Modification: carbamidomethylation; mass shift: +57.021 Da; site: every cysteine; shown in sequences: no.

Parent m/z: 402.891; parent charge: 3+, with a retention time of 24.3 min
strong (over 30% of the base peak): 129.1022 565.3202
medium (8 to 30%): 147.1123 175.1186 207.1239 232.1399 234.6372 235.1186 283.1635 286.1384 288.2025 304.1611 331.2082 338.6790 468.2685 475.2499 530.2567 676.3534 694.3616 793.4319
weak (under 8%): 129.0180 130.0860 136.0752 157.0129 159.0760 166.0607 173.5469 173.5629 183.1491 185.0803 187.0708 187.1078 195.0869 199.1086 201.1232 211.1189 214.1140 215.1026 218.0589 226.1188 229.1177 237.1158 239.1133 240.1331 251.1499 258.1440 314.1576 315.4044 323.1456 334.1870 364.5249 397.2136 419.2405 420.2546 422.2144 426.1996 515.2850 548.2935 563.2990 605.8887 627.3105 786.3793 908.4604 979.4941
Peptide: VKADVEPHVGR (very high)
Modifications: none
Calculated monoisotopic mass: 1205.6517 Da
Cleavages seen: 9 of 10
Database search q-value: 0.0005
Measured neutral mass: 1205.651 Da
Interpreted peaks: 159.08 is internal AD-CO; 175.12 is y1; 187.07 is internal AD; 187.11 is internal DV-CO; 199.11 is b4-NH3(2+); 201.12 is internal VE-CO; 207.12 is internal PH-CO; 215.10 is internal DV; 229.12 is internal VE; 232.14 is y2; 234.64 is y4(2+); 235.12 is internal PH; 283.16 is y5(2+); 286.14 is internal ADV; 331.21 is y3; 334.19 is internal PHV; 338.68 is y6-H2O(2+); 468.27 is y4; 548.29 is y5-NH3; 565.32 is y5; 676.35 is y6-H2O; 694.36 is y6; 793.43 is y7; 908.46 is y8; 979.49 is y9

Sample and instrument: Proteolysis was carried out with trypsin. The mass spectrometer was Orbitrap Fusion.